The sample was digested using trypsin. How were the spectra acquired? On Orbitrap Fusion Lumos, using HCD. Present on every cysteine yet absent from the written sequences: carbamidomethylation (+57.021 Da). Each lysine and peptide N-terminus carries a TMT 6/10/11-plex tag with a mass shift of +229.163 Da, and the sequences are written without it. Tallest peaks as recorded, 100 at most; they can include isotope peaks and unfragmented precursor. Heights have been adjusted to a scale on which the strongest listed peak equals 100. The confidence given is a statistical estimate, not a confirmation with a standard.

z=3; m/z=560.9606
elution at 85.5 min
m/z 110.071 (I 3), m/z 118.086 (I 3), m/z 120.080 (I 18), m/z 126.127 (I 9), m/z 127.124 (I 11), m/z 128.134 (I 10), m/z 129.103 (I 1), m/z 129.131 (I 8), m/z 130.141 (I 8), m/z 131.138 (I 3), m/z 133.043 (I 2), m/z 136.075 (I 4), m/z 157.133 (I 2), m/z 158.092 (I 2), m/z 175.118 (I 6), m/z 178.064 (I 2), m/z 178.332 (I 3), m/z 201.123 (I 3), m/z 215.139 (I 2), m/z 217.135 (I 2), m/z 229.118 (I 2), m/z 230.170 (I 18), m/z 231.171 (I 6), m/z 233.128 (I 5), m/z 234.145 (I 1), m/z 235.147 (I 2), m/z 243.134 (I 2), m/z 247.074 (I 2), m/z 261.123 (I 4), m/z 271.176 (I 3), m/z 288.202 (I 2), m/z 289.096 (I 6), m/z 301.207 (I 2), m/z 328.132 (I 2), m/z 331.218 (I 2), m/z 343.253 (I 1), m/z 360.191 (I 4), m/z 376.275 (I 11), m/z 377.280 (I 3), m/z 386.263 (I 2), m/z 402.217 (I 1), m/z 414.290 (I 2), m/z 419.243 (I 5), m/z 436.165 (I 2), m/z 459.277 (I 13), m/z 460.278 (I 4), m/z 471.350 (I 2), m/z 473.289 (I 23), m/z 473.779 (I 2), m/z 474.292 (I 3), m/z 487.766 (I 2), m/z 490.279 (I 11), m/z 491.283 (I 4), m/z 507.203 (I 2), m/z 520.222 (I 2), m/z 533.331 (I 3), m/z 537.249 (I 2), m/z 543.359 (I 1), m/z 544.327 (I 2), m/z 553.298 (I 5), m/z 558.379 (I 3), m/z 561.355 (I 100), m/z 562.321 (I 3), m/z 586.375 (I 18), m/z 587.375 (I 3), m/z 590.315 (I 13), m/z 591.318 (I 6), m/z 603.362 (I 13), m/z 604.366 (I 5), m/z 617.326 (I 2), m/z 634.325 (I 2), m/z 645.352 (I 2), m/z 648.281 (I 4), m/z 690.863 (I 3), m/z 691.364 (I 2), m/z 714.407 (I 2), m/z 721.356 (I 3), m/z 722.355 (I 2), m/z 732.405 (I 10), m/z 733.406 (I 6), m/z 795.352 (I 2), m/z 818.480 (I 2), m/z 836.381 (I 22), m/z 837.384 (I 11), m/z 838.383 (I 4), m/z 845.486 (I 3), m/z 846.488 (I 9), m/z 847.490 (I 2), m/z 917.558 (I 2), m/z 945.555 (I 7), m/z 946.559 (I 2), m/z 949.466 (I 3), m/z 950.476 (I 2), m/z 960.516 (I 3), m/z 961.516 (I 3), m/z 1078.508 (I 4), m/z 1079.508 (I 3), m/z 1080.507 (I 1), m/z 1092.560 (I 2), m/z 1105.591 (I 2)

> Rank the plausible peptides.
TQMMDLELAMLR (prob. 99%)

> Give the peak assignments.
[(126.127, "reporter ion"), (127.124, "reporter ion"), (128.134, "reporter ion"), (129.131, "reporter ion"), (130.141, "reporter ion"), (131.138, "reporter ion"), (158.092, "y1-NH3"), (175.118, "y1"), (230.170, "cleaved tag"), (231.171, "cleaved tag 13C"), (271.176, "y2-NH3"), (288.202, "y2"), (331.218, "b1"), (402.217, "y3-NH3"), (419.243, "y3"), (459.277, "b2"), (460.278, "b2 13C"), (490.279, "y4"), (491.283, "y4 13C"), (590.315, "b3"), (591.318, "b3 13C"), (603.362, "y5"), (604.366, "y5 13C"), (721.356, "b4"), (722.355, "b4 13C"), (732.405, "y6"), (733.406, "y6 13C"), (836.381, "b5"), (837.384, "b5 13C"), (838.383, "b5 13C2"), (845.486, "y7"), (949.466, "b6"), (950.476, "b6 13C"), (960.516, "y8"), (961.516, "y8 13C"), (1078.508, "b7"), (1079.508, "b7 13C"), (1080.507, "b7 13C2")]

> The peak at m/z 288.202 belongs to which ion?
The m/z 288.202 peak is y2, meaning the last 2 residues (LR), charge 1+.